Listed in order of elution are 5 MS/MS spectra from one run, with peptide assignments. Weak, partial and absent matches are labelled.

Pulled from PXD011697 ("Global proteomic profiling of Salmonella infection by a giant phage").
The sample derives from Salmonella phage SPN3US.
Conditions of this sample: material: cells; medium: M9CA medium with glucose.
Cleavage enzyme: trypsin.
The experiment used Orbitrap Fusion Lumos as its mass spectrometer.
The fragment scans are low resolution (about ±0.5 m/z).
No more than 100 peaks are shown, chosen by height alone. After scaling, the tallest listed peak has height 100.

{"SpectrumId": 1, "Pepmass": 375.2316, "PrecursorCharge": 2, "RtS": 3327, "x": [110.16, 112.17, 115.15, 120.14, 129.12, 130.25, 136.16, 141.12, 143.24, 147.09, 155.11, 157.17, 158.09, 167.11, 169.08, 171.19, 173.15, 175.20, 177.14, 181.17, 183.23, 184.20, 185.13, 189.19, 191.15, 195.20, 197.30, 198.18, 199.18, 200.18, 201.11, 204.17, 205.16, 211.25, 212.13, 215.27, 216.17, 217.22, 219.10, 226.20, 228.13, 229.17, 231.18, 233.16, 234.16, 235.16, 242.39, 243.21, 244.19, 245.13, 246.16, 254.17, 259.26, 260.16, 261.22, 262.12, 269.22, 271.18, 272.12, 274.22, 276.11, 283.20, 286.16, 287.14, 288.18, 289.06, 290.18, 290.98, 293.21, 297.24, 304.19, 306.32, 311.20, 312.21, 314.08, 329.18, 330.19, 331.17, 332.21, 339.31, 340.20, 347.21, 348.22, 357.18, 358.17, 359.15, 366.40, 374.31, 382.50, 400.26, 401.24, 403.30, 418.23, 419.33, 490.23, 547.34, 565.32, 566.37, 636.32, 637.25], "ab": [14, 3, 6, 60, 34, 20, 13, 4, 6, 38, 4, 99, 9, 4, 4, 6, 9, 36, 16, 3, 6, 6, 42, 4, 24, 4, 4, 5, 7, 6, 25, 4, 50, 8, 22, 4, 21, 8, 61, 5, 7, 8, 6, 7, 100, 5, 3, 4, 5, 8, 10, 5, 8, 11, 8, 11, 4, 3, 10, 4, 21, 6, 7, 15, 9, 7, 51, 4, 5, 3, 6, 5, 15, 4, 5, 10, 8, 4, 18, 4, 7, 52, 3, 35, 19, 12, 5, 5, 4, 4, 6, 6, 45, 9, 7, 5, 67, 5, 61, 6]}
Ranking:
* LAFALSK | highly likely, 95%
Order not fixed by the main ion series: none
Fragment assignments: 234.16 y2, 157.17 a2, 565.32 y5, 636.32 y6, 120.14 immonium F, 347.21 y3, 418.23 y4, 185.13 b2, 147.09 y1, 129.12 y1-H2O, 332.21 b3, 329.18 y3-H2O, 419.33 y4 iso1, 401.24 y4-NH3, 403.30 b4, 637.25 y6 iso1, 304.19 a3, 547.34 y5-H2O, 566.37 y5 iso1, 400.26 y4-H2O, 167.11 b2-H2O

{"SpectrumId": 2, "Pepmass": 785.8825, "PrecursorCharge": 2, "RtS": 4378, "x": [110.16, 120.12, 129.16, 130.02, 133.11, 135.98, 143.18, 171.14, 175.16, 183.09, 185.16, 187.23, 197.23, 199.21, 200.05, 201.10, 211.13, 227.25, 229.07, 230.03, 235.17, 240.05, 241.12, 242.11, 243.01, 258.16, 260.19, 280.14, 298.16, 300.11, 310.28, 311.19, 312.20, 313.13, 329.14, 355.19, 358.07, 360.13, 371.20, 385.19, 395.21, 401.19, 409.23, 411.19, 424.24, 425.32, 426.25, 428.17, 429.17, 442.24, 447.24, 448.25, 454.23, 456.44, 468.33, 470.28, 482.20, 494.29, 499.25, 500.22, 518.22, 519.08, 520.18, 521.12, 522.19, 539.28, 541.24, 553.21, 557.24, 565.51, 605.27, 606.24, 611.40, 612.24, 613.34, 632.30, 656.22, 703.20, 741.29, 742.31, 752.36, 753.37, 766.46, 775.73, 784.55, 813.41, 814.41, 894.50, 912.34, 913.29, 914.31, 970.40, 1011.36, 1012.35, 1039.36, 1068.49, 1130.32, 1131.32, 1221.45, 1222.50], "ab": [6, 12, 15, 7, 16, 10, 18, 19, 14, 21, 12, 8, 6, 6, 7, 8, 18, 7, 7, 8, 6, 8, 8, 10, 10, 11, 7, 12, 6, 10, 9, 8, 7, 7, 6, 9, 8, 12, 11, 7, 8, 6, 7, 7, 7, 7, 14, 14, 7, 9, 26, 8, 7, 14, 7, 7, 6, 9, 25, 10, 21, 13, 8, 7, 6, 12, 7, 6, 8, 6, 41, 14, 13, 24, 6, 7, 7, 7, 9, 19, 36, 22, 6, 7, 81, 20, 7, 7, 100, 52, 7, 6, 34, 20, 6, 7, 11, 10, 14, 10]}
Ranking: not identified

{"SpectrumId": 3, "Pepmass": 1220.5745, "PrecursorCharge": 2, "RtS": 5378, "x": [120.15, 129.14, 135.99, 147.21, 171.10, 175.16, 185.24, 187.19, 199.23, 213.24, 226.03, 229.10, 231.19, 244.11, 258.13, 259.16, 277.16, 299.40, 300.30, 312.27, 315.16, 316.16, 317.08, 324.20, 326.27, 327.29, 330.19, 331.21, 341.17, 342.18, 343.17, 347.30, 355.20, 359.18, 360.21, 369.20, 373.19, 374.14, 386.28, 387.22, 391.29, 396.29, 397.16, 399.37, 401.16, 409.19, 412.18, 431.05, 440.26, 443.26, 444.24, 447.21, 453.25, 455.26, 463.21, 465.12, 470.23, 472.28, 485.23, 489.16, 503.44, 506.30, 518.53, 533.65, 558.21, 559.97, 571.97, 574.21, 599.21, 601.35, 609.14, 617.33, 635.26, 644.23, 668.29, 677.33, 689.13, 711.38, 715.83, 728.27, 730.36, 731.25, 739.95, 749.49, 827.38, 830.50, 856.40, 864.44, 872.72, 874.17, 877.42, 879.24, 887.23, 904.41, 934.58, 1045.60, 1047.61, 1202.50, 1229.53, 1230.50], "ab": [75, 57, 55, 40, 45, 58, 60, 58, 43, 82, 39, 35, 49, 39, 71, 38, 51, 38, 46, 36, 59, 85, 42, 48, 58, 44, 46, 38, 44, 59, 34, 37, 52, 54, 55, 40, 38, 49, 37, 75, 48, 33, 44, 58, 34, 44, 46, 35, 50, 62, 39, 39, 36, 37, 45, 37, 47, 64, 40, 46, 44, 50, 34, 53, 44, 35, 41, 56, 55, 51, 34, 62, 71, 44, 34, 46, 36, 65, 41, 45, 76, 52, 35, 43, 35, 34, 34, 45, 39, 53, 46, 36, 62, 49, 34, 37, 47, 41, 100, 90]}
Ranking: unknown

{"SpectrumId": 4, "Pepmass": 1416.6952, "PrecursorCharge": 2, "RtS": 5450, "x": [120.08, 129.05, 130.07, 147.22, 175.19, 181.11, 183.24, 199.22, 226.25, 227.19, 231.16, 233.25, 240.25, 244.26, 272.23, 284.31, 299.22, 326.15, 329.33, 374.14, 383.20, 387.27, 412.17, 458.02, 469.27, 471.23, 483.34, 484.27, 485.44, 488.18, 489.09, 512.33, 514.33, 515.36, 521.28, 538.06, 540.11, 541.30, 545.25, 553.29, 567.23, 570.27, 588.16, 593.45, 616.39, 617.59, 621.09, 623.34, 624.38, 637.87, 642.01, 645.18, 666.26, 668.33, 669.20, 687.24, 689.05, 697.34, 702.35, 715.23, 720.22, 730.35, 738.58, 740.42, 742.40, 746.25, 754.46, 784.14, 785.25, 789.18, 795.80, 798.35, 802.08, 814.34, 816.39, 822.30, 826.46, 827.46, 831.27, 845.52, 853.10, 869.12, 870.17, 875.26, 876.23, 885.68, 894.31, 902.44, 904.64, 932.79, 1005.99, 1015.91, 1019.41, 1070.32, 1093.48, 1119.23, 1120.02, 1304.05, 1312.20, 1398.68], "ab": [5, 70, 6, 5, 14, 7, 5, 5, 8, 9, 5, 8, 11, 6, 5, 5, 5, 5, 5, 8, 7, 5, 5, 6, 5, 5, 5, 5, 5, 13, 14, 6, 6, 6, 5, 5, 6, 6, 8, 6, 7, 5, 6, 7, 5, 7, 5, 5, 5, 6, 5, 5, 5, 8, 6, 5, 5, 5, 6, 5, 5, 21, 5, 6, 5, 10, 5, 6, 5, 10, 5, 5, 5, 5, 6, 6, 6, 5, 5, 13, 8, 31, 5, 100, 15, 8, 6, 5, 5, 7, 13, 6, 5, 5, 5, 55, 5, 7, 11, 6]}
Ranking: unknown

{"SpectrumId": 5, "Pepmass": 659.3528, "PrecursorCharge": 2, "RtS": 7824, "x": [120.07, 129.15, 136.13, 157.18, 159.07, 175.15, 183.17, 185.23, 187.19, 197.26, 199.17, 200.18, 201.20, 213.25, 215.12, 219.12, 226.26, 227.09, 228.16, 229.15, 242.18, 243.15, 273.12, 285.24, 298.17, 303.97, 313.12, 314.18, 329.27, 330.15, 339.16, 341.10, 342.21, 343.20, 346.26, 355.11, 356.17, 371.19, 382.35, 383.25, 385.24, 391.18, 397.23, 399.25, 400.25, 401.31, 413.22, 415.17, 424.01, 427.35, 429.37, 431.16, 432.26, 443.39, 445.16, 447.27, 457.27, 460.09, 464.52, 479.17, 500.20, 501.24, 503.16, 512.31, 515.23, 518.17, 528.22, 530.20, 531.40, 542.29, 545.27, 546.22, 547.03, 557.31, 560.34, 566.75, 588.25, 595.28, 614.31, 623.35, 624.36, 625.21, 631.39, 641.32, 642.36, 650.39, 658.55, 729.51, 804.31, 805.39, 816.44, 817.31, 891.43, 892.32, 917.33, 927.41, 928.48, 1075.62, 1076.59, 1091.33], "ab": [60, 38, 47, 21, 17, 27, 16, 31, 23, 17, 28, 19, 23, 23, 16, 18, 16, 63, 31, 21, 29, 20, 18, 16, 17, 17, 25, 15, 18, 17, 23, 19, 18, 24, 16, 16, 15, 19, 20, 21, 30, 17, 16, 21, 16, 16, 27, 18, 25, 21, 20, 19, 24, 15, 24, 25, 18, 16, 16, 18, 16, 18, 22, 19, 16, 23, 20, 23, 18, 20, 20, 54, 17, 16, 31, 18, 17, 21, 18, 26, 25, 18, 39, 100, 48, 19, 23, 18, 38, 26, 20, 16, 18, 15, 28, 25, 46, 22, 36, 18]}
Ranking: no confident match